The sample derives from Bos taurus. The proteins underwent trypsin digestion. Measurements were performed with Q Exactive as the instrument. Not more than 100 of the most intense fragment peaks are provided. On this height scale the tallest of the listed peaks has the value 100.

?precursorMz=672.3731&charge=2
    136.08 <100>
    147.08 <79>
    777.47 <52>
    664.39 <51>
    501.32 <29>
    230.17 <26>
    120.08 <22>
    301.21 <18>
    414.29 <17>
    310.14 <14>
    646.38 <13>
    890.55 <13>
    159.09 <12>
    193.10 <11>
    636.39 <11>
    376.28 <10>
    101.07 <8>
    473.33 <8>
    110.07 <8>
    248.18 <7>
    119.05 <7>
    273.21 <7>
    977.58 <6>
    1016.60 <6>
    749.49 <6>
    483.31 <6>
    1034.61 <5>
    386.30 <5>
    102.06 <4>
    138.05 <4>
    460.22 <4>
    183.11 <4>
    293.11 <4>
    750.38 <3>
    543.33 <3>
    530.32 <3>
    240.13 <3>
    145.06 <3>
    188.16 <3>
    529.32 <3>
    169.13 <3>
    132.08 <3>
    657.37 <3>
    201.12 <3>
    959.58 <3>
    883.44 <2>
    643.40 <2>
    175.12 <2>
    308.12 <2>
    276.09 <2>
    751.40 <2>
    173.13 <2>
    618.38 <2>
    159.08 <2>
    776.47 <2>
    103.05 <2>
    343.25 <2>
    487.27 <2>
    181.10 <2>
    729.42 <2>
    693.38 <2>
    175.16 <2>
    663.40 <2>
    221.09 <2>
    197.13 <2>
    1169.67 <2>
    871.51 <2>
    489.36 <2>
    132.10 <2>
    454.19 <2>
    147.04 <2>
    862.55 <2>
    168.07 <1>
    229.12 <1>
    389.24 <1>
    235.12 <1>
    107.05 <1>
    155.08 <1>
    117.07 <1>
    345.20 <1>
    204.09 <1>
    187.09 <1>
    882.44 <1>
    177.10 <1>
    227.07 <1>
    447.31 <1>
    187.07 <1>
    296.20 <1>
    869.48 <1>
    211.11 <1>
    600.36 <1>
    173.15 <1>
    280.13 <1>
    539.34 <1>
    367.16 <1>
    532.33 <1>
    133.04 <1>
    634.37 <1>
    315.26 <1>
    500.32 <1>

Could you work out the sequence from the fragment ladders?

The 2+ precursor at m/z 672.3731 corresponds to a neutral mass of 1342.732 Da.

y series (read from the C-terminus; start 19.018, water plus a proton):
y1 147.08: +128.06 = Q
y2 310.14: +163.06 = Y
y3 367.16: +57.02 = G
y4 454.19: +87.03 = S
What is left from the last y ion to MH+: 889.55 = a gap, not read here

With a proton (1.007) as the starting point, the b ladder from the N-terminus reads:
b1 301.21: +300.20 = A with the terminal +229.16
b2 414.29: +113.08 = L/I
b3 501.32: +87.03 = S
b4 664.39: +163.07 = Y
b5 777.47: +113.08 = L/I
b6 890.55: +113.08 = L/I
b7 977.58: +87.03 = S
b8 1034.61: +57.03 = G
Gap between the last b ion and the whole peptide (MH+, less water): 291.12 = tentatively Q + Y, order unknown

Answer: the peptide is [TMT6plex]-AISYLISGYQ, with calculated mass 1342.734 Da. Caveat: nothing in these steps tells L from I.

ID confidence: almost certain, 99%
Peak annotations:
- immonium Q, 101.07
- int SG-CO, 117.07
- immonium Y, 136.08
- int SG, 145.06
- y1, 147.08
- int IS-CO, 173.13
- int IS-H2O, 183.11
- int GY-CO, 193.10
- int IS, 201.12
- int GY, 221.09
- whole tag, 230.17
- a1, 273.21
- y2-NH3, 293.11
- b1, 301.21
- int SGY, 308.12
- y2, 310.14
- y3, 367.16
- a2, 386.30
- b2, 414.29
- y4, 454.19
- a3, 473.33
- b3-H2O, 483.31
- b3, 501.32
- a4, 636.39
- b4-H2O, 646.38
- b4, 664.39
- b5, 777.47
- a6, 862.55
- b6, 890.55
- b7-H2O, 959.58
- b7, 977.58
- b8-H2O, 1016.60
- b8, 1034.61